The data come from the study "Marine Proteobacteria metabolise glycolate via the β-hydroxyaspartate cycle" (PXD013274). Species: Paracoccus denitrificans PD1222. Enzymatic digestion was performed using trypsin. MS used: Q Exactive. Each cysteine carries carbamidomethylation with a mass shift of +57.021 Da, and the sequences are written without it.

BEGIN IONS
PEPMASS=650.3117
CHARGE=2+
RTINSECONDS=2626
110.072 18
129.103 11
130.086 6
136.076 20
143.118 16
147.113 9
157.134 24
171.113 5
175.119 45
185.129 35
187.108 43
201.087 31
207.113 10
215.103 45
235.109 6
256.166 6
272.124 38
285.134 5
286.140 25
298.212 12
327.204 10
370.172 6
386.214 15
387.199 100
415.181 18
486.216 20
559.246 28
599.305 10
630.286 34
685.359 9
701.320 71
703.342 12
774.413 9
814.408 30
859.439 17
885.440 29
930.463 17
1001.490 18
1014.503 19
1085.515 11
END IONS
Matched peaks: 175.119 (y1 +R) | 387.199 (y3 +PD) | 559.246 (y5 +GD) | 630.286 (y6 +A) | 701.320 (y7 +A) | 814.408 (y8 +I) | 885.440 (y9 +A) | 1085.515 (y11 +AE) | 215.103 (b2 +DV) | 286.140 (b3 +A) | 415.181 (b4 +E) | 486.216 (b5 +A) | 599.305 (b6 +I) | 370.172 (y3-NH3) | 187.108 (a2) | 143.118 (VA-CO internal) | 157.134 (AI-CO internal) | 171.113 (VA internal) | 185.129 (AI internal) | 201.087 (AE internal) | 256.166 (AIA internal) | 272.124 (AEA internal) | 327.204 (AIAA internal)
Best hit: DVAEAIAAGDPDR
Match confidence: near certain, 99%
Competing matches: none in contention
Monoisotopic mass: 1298.6103 Da; Precursor error: -1.1 ppm; Intensity explained: 76%; Bonds covered: 9 of 12; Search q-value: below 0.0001; From protein: Transcriptional regulator, GntR family (Pden_2752, A1B5P2); Protein positions: 187-199; Neutral mass: 1298.609 Da